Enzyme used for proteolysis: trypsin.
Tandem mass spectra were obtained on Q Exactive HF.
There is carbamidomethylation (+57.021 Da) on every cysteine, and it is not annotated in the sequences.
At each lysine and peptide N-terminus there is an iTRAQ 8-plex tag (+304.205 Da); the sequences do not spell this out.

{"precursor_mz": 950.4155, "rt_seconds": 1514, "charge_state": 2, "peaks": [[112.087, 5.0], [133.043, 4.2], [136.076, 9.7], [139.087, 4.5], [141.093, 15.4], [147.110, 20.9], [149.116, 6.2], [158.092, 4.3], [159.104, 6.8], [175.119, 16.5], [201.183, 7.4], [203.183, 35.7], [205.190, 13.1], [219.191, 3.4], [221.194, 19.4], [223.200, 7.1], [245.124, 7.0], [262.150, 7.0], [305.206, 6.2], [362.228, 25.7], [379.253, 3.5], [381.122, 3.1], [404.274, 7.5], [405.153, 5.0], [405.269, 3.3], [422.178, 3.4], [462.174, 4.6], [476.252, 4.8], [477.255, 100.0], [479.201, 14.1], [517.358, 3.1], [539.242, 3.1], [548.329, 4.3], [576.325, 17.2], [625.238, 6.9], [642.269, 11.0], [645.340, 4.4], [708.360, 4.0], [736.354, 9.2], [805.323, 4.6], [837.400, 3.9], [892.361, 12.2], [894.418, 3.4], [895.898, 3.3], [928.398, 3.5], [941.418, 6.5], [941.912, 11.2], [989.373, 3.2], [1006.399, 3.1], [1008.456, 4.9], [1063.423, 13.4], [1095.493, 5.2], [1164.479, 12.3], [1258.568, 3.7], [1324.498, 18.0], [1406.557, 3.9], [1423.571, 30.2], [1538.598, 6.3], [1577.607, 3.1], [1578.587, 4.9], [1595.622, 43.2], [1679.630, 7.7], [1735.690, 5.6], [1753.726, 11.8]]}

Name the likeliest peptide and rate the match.
- GDVCTGNSYYGCSR - 0.99

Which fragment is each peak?
mz,ion
112.087,immonium R-NH3
133.043,immonium C(cam)
136.076,immonium Y
158.092,y1-NH3
175.119,y1
245.124,y2-NH3
262.150,y2
362.228,b1
381.122,int. YGC
405.153,y3-NH3
422.178,y3
462.174,y4-NH3
477.255,b2
479.201,y4
548.329,a3
576.325,b3
625.238,y5-NH3
642.269,y5
708.360,a4
736.354,b4
805.323,y6
837.400,b5
892.361,y7
894.418,b6
941.418,p-H2O 2+
941.912,p-NH3 2+
989.373,y8-NH3
1006.399,y8
1008.456,b7
1063.423,y9
1095.493,b8
1164.479,y10
1258.568,b9
1324.498,y11
1406.557,y12-NH3
1423.571,y12
1538.598,y13

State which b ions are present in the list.
b1, b2, b3, b4, b5, b6, b7, b8 and b9.

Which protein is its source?
Beta-1,3-glucan binding protein (C7M84_006199, A0A423TFV7), residues 136 to 149; the same sequence is also encoded elsewhere (other genes: 2).

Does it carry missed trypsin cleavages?
Count: 0.